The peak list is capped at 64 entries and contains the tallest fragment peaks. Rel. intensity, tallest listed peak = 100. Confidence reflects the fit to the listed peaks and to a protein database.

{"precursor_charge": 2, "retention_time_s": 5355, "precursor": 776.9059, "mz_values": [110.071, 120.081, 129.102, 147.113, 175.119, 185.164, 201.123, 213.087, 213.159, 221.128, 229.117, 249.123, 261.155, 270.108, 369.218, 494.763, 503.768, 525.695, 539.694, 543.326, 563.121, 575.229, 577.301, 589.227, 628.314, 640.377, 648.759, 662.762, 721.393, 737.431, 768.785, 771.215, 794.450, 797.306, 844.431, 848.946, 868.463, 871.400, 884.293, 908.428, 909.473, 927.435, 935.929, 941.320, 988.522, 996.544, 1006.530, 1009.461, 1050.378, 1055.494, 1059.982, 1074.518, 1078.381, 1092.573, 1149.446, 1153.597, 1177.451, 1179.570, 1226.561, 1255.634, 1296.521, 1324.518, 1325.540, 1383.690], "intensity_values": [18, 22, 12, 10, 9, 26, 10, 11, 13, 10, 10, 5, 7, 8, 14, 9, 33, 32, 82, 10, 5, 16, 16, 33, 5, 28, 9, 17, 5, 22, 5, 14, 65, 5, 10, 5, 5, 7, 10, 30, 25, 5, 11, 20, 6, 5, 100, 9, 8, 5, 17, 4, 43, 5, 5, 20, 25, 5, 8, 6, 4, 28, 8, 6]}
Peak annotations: 120.08 is Imm-F, 129.10 is y1-H2O, 147.11 is y1, 261.16 is y2, 721.39 is y6, 868.46 is y7, 996.54 is y8, 1179.57 is b11
Candidate: AGEEGLKFFAELNK
Certainty: probable, 90%
PTMs: none
Calculated mass: 1551.7933 Da
Error: +2.5 ppm
Explained intensity: 7%
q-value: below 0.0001
Order not shown by the fragments: A1-L6, F9-E11

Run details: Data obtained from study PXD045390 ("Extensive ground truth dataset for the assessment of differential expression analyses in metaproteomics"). The protease here was trypsin. MS/MS on Orbitrap Exploris 480, fragmentation by HCD.